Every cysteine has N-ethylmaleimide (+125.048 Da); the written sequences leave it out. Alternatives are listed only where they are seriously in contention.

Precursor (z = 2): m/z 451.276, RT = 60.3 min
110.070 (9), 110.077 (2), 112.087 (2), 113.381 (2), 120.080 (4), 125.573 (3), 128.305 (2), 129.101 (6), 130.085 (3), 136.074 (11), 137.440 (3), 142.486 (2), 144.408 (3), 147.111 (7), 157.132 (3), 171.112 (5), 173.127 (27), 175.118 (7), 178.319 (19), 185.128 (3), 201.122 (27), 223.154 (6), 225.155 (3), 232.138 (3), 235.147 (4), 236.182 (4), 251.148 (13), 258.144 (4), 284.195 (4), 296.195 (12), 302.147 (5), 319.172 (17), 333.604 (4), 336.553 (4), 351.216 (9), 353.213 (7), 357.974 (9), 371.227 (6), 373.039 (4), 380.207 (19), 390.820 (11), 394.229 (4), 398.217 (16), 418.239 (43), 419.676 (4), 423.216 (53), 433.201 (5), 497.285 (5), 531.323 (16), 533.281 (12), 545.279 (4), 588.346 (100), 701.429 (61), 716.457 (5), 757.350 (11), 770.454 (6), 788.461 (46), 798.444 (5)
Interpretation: LSLGLVSGR [near certain]
Formula: C39H72N12O12
Theoretical neutral mass: 900.5393 Da
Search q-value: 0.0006
Order not shown by the fragments: none
Peak identities: 175.12 y(1) | 232.14 y(2) | 319.17 y(3) | 418.24 y(4) | 531.32 y(5) | 588.35 y(6) | 701.43 y(7) | 351.22 y(7)(2+) | 788.46 y(8) | 201.12 b(2) | 371.23 b(4) | 302.15 y(3)-NH3 | 770.45 y(8)-H2O | 296.20 b(3)-H2O | 353.21 b(4)-H2O | 173.13 a(2) | 171.11 internal-LG | 258.14 internal-SLG | 284.20 internal-LGL | 112.09 imm R-NH3

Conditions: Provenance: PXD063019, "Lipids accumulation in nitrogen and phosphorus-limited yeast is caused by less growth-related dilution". Species in the dataset: Yarrowia lipolytica and Rhodotorula toruloides. Digestion: trypsin. Dissociation method: HCD.